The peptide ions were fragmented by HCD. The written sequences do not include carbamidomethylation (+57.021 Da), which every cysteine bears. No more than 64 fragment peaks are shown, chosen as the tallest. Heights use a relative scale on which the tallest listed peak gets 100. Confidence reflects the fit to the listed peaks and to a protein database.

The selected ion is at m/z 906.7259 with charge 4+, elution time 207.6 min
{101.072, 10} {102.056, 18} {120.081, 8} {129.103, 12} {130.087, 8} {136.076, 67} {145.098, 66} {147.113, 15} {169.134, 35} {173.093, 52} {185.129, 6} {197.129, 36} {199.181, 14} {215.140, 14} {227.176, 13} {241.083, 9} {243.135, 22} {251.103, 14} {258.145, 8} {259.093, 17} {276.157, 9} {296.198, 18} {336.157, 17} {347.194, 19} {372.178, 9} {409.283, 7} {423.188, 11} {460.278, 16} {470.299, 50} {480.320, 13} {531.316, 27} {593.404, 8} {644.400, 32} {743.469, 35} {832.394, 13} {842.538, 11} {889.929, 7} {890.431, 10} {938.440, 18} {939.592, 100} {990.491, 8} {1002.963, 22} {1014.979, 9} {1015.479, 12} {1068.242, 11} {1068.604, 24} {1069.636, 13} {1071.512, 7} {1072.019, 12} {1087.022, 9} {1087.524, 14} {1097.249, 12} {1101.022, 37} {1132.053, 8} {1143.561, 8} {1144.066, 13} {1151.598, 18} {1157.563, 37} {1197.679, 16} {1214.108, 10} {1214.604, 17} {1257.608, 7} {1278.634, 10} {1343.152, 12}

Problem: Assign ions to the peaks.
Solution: 147.11 -> y1 +K; 276.16 -> y2 +E; 347.19 -> y3 +A; 460.28 -> y4 +L; 531.32 -> y5 +A; 644.40 -> y6 +L; 743.47 -> y7 +V; 842.54 -> y8 +V; 939.59 -> y9 +P; 470.30 -> y9^2+; 1197.68 -> y11 +EE; 173.09 -> b2 +TA; 336.16 -> b3 +Y; 423.19 -> b4 +S; 832.39 -> b15^2+; 938.44 -> b17^2+ +PD; 1002.96 -> b18^2+ +E; 1101.02 -> b20^2+ +PV; 1157.56 -> b21^2+ +L; 1214.11 -> b22^2+ +L; 1278.63 -> b23^2+ +E; 1343.15 -> b24^2+ +E; 129.10 -> y1-H2O; 130.09 -> y1-NH3; 258.15 -> y2-H2O; 145.10 -> a2; 169.13 -> int. PV-CO; 185.13 -> int. LA; 197.13 -> int. PV; 199.18 -> int. LL-CO; 215.14 -> int. LE-CO; 227.18 -> int. LL; 241.08 -> int. EE-H2O; 243.14 -> int. LE; 251.10 -> int. YS; 259.09 -> int. EE; 296.20 -> int. PVV; 372.18 -> int. LEE; 409.28 -> int. PVVL; 480.32 -> int. PVVLA; 593.40 -> int. PVVLAL; 102.06 -> imm E; 136.08 -> imm Y; 1214.60 -> b22^2+ isotope

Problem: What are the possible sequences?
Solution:
1. TAYSPLGSSDRAWRDPDEPVLLEEPVVLALAEK (very high)

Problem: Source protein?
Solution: Aldo-keto reductase family 1 member A1 (AKR1A1, P14550), residues 208 to 240.

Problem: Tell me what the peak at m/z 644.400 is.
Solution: The peak at m/z 644.400 is the ion y6, which here means the last 6 residues (LALAEK), charge 1+.